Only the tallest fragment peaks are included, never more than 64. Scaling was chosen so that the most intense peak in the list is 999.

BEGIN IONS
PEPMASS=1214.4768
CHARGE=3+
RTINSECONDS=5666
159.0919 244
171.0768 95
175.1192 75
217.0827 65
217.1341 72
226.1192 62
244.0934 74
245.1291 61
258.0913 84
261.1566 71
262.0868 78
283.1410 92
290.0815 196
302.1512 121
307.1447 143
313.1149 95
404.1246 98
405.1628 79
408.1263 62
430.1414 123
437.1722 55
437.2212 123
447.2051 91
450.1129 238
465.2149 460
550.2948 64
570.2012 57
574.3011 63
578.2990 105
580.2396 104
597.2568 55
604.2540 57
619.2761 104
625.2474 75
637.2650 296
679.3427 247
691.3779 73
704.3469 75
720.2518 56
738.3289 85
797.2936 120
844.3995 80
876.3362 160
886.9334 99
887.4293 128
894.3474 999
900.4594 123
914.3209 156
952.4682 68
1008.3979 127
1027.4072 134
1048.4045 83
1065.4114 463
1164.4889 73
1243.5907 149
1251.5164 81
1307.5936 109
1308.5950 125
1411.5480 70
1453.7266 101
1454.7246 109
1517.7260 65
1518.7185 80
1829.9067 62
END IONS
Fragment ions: y2 +C[Carbamidomethyl]K (307.1447), y4 +GT (465.2149), y5 +N[Deamidated] (580.2396), y6 +G (637.2650), y7 +C[Carbamidomethyl] (797.2936), y8 +P (894.3474), y9 +N (1008.3979), y10 +G (1065.4114), y11 +V (1164.4889), y12 +S (1251.5164), y13 +C[Carbamidomethyl] (1411.5480), b2 +C[Carbamidomethyl]E (290.0815), b3 +C[Carbamidomethyl] (450.1129), b7 (914.3209), b8 +I (1027.4072), y4-H2O (447.2051), y8-H2O (876.3362), a2 (262.0868), DT internal (217.0827), PF-CO internal (217.1341), NE internal (244.0934), PF internal (245.1291), C[Carbamidomethyl]P internal (258.0913), PFG internal (302.1512), NEC[Carbamidomethyl] internal (404.1246), C[Carbamidomethyl]PF internal (405.1628), PC[Carbamidomethyl]GN[Deamidated] internal (430.1414), PFGYI internal (578.2990)
Peptide: C[Carbamidomethyl]EC[Carbamidomethyl]PFGYILAGNEC[Carbamidomethyl]VDTDEC[Carbamidomethyl]SVGNPC[Carbamidomethyl]GN[Deamidated]GTC[Carbamidomethyl]K
Conf.: high, 90%
Mods: carbamidomethylation on C1, carbamidomethylation on C3, carbamidomethylation on C14, carbamidomethylation on C20, carbamidomethylation on C26, deamidation on N28 and carbamidomethylation on C31
Share of listed intensity explained: 59%
Organism: Homo sapiens
Residues whose order the peaks leave open: C1-E2, P4-Y7, L9-E19, G29-T30, C31-K32

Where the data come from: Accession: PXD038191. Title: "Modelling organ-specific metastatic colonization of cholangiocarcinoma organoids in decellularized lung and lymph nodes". The sample originates from Homo sapiens. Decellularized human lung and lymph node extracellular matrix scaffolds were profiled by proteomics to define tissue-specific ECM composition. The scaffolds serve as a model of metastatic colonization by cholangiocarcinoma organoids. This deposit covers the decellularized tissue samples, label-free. Conditions of this sample: material: decellularized lung tissue. Digest: trypsin. Instrument: Orbitrap Fusion Lumos, HCD.